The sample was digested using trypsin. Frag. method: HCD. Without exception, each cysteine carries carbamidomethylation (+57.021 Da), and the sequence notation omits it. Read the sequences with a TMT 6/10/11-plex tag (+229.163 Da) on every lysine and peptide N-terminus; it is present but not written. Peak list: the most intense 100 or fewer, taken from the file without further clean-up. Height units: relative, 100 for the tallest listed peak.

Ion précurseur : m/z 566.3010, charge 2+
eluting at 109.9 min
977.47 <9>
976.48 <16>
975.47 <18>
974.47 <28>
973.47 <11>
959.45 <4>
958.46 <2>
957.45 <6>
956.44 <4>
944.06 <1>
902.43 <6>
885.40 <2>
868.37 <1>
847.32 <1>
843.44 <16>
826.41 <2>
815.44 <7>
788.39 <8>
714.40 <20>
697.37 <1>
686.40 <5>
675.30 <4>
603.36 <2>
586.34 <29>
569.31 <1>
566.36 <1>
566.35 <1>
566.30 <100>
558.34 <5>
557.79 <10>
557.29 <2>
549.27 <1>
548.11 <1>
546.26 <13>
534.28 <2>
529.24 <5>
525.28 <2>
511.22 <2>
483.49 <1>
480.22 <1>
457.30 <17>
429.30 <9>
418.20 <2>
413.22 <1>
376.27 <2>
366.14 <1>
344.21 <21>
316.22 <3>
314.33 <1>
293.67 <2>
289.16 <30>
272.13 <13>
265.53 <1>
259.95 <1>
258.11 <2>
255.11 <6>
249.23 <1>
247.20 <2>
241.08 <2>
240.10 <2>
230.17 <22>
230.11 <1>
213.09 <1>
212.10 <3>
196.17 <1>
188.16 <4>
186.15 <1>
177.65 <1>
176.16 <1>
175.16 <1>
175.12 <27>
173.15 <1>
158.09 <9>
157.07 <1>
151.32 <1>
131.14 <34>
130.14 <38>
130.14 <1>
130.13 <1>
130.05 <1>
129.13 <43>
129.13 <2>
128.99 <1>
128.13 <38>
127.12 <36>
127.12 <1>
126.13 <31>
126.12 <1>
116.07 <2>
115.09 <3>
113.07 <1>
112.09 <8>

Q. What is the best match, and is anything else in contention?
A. NLEQENR
Match probability: 99%

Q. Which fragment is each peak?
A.
112.09  immonium R-NH3
126.12  reporter
126.13  reporter
127.12  reporter
127.12  reporter
128.13  reporter
129.13  reporter
129.13  reporter
130.13  reporter
130.14  reporter
130.14  reporter
131.14  reporter
158.09  y1-NH3
175.12  y1
230.11  int. EQ-CO
230.17  tag ion
240.10  int. EQ-H2O
258.11  int. EQ
272.13  y2-NH3
289.16  y2
316.22  a1
344.21  b1
418.20  y3
429.30  a2
457.30  b2
529.24  y4-NH3
546.26  y4
557.29  p-H2O++
557.79  p-NH3++
558.34  a3
566.30  p++
569.31  b3-NH3
586.34  b3
675.30  y5
686.40  a4
697.37  b4-NH3
714.40  b4
788.39  y6
815.44  a5
826.41  b5-NH3
843.44  b5

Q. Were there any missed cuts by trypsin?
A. No missed sites.